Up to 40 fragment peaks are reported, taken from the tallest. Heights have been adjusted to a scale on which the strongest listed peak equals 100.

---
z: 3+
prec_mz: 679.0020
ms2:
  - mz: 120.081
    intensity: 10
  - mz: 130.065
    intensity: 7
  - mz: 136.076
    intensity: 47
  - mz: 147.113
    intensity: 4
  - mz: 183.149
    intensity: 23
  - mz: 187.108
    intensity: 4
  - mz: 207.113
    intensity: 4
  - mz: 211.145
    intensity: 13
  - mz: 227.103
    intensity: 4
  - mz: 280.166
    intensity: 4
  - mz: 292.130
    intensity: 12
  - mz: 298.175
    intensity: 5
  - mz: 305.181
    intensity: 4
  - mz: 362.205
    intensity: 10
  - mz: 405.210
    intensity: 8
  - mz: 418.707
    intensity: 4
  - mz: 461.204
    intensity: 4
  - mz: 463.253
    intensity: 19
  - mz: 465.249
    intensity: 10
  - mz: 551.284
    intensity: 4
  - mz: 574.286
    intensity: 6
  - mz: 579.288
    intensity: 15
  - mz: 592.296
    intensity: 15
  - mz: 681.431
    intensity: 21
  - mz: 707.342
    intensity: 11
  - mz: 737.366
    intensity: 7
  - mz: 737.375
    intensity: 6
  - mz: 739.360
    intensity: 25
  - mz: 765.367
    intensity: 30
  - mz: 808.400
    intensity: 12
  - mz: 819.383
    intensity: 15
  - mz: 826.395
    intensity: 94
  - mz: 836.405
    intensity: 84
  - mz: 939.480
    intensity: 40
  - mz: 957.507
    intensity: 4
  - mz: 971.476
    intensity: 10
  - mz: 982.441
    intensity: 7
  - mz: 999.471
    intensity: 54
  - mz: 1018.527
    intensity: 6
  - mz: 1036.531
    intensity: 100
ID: DVLHNWAYPLSFETGSAK - 99%
Mods: none; Formula: C94H135N23O28; Precursor error: -0.3 ppm; Matched intensity: 87%; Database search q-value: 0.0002; Source protein: Translation initiation factor eIF2B subunit epsilon (LOC113508379, A0A7E5X1X5); Protein positions: 282-299; Observed mass: 2033.984 Da; Stretches of unproven order: D1-H4, S16-A17
Ion assignments: 120.081 [imm F] | 136.076 [imm Y] | 147.113 [y1] | 183.149 [int(PL-CO)] | 187.108 [a2] | 211.145 [int(PL)] | 280.166 [int(PLS-H2O)] | 298.175 [int(PLS)] | 305.181 [y3] | 362.205 [y4] | 418.707 [b7²⁺] | 463.253 [y5] | 465.249 [b4] | 574.286 [y6-H2O] | 579.288 [b5] | 592.296 [y6] | 737.375 [a6] | 739.360 [y7] | 765.367 [b6] | 819.383 [b7-NH3] | 826.395 [y8] | 836.405 [b7] | 939.480 [y9] | 971.476 [a8] | 982.441 [b8-NH3] | 999.471 [b8] | 1018.527 [y10-H2O] | 1036.531 [y10]

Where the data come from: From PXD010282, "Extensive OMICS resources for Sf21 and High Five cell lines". Species in the dataset: Spodoptera frugiperda and Trichoplusia ni. The sample: strain: High Five; material: cells; extract: tryptic peptides, high pH reversed-phase prefractionated; method: MaxQuant Andromeda peak list, HCD FTMS. Protease used: trypsin. The software merged each recognised isotope cluster into one peak at charge 1.